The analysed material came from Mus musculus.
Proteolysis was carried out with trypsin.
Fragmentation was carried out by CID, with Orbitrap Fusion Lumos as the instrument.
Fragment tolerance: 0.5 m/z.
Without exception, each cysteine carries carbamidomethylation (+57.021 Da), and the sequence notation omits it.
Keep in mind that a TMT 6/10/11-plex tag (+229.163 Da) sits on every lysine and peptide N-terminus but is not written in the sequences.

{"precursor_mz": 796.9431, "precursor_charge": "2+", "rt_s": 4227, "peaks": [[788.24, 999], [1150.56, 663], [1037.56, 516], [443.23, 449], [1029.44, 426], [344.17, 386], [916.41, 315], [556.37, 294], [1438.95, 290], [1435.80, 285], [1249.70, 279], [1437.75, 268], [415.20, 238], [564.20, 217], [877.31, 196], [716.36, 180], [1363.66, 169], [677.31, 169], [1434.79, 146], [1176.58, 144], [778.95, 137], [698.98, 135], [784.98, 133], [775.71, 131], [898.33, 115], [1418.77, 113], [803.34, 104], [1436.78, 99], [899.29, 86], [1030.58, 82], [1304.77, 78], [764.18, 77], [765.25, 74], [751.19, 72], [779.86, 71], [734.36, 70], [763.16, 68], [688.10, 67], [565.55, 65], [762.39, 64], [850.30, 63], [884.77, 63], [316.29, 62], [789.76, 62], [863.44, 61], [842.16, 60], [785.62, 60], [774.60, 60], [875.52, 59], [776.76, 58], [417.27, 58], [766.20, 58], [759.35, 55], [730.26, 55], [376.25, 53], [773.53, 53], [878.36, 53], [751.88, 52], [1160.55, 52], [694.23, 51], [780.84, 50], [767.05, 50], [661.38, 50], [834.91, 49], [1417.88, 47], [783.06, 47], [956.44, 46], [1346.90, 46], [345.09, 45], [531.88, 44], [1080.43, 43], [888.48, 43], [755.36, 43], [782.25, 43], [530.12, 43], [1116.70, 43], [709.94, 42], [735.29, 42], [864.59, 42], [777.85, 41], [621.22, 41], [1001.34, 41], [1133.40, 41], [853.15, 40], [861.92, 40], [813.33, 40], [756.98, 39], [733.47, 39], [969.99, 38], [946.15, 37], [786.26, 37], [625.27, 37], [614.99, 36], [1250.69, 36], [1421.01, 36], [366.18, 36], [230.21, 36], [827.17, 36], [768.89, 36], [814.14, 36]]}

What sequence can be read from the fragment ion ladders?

Since the precursor at m/z 796.9431 has charge 2+, its neutral mass is 1591.872 Da.

y-ion series, C-terminus onward, starting at 19.018 (water plus a proton):
y(n) 417.27: +398.25 = a gap, not read here
y(n) 564.20: +146.93 = F
y(n) 677.31: +113.11 = L/I
y(n) 877.31: +200.00 = a gap (could be A + E, or L/I + S, or T + V, in either order)
y(n) 1037.56: +160.25 = C(+57.02)
y(n) 1150.56: +113.00 = L/I
y(n) 1249.70: +99.14 = V
Last y -> MH+ (whole peptide): 343.18 = N with the terminal +229.16

b fragments, read from the N-terminus, starting with one proton (1.007):
b1 344.17: +343.16 = N with the terminal +229.16
b2 443.23: +99.06 = V
b3 556.37: +113.14 = L/I
b4 716.36: +159.99 = C(+57.02)
b5 803.34: +86.98 = S
b6 916.41: +113.07 = L/I
b7 1029.44: +113.03 = L/I
b8 1176.58: +147.14 = F
b9 1304.77: +128.19 = Q
b10 1418.77: +114.00 = N
Step from the final b ion to the whole peptide (MH+ - H2O): 156.10 = R

matched_peptide = NVICSIIFQNR; calculated_mass = 1591.871 Da. The masses do not tell L from I, so that choice is not read from the ladders.

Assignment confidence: 99%
Assigned peaks: 344.17 [b1] | 415.20 [a2] | 417.27 [y3] | 443.23 [b2] | 556.37 [b3] | 564.20 [y4] | 625.27 [y10(2+)] | 677.31 [y5] | 716.36 [b4] | 786.26 [b5-NH3] | 788.24 [prec-H2O(2+)] | 803.34 [b5] | 877.31 [y7] | 878.36 [y7+i] | 888.48 [a6] | 916.41 [b6] | 1029.44 [b7] | 1030.58 [b7+i] | 1037.56 [y8] | 1150.56 [y9] | 1176.58 [b8] | 1249.70 [y10] | 1250.69 [y10+i] | 1304.77 [b9] | 1418.77 [b10]